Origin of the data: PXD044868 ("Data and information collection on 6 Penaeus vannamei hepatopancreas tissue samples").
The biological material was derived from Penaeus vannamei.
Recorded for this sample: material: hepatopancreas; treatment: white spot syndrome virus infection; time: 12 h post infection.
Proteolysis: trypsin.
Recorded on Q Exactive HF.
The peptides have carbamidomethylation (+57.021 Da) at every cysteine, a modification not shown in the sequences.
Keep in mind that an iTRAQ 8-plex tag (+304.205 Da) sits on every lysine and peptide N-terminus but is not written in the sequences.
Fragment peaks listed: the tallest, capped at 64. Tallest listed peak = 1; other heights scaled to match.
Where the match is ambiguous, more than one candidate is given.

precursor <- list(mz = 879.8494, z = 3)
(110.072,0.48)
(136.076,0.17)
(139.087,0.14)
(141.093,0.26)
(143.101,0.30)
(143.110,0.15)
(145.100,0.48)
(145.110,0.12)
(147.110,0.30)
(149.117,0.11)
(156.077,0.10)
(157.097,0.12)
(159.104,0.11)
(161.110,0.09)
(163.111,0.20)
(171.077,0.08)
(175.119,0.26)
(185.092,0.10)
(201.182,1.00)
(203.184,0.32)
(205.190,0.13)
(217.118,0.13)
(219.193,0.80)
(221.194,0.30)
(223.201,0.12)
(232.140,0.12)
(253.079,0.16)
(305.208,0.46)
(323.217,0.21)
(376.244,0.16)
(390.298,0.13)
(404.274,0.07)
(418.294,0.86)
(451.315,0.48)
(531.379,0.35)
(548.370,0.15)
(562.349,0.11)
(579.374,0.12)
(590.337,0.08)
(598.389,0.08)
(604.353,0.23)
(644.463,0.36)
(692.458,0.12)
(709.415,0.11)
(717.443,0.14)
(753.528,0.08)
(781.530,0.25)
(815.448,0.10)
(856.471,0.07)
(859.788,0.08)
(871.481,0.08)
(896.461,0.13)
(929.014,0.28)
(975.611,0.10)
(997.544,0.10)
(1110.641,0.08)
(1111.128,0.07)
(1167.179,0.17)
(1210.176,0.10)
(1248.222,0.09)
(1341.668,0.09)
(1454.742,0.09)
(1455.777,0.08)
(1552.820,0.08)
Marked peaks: 451.315 -> y1 +K, 598.389 -> y2 +F, 856.471 -> y4 +EE, 709.415 -> y6 2+ +KE, 929.014 -> y10 2+, 997.544 -> y11 2+ +H, 1110.641 -> y13 2+ +LL, 418.294 -> b1 +I, 531.379 -> b2 +L, 644.463 -> b3 +L, 781.530 -> b4 +H, 815.448 -> y8-NH3 2+, 871.481 -> y9-H2O 2+, 390.298 -> a1, 753.528 -> a4, 110.072 -> Imm-H
Proposed peptides: {"ILLHPINDKEEEFK": "99%"}
Mods: only the fixed ones
Chemical formula: C100[13C]21H197N28[15N]3O33
Calculated monoisotopic mass: 2636.5306 Da
Bond coverage: 8 of 13
From protein: Ubiquitin carboxyl-terminal hydrolase (C7M84_021681, A0A3R7LP93)
Neutral mass: 2636.526 Da
Peptide ends: one end was not made by the enzyme